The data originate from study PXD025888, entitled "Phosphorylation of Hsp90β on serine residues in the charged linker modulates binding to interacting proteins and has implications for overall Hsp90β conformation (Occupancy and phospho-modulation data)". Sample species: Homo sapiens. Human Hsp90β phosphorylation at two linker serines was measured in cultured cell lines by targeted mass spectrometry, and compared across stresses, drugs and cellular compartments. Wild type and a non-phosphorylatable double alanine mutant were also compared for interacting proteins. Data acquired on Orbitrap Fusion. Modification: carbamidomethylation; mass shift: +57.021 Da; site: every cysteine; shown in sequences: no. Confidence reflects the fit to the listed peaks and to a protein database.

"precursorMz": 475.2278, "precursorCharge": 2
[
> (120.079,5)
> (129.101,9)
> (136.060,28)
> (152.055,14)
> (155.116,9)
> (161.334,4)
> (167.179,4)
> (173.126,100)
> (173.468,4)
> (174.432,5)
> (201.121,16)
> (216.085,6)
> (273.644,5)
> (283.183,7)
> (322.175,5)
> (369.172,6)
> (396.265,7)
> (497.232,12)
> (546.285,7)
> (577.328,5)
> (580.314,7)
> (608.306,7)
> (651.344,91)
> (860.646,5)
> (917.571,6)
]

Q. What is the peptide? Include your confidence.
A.
1. TVAS(+79.97)DLQK(+8.01) 0.99

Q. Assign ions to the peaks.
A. 173.126 = a2 | 201.121 = b2 | 283.183 = y2 | 396.265 = y3 | 580.314 = y5-H3PO4 | 651.344 = y6-H3PO4

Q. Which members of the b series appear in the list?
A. b2.

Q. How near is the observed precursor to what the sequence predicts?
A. Using the theoretical m/z of 475.2277, one obtains an error of +0.2 ppm.

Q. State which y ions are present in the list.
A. y2 and y3.